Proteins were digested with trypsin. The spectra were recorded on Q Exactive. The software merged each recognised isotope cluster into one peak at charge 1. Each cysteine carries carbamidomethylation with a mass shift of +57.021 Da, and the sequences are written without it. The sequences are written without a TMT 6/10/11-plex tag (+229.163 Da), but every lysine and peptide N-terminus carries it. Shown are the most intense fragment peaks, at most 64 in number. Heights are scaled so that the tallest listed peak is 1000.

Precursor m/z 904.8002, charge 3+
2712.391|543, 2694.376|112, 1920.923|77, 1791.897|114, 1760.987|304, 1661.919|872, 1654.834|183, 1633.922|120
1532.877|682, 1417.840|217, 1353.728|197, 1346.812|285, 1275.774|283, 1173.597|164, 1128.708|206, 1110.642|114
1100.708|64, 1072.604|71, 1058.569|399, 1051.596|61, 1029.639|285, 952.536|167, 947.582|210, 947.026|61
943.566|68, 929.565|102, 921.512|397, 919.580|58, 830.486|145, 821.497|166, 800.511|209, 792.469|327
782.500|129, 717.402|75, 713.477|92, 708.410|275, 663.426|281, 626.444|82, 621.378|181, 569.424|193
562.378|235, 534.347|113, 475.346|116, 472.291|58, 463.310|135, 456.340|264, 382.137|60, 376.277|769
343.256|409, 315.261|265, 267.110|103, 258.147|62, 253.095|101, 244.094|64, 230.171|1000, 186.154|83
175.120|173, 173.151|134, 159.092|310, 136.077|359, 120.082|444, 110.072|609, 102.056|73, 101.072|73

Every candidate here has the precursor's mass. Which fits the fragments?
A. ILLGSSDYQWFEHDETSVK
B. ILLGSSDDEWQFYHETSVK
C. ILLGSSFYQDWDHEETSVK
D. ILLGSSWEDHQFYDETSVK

Candidate C. Count of matched b and y ions: 13 for A, 12 for B, 20 for C and 12 for D.

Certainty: confident, 99%
Ions assigned:
230.171: whole tag
376.277: y1
110.072: imm. H
2712.391: p
120.082: imm. F
343.256: b1
1058.569: y7
921.512: y6
136.077: imm. Y
792.469: y5
159.092: imm. W
663.426: y4
315.261: a1
456.340: b2
562.378: y3
947.582: b7
800.511: b6
1353.728: b10
569.424: b3
1654.834: b12
1173.597: y8
782.500: b6-H2O
475.346: y2
1110.642: b8
1791.897: b13
267.110: internal HE
929.565: b7-H2O
253.095: internal DH
713.477: b5
626.444: b4
1920.923: b14
101.072: imm. Q
102.056: imm. E
244.094: internal QD
258.147: internal LGS
382.137: internal DHE
919.580: a7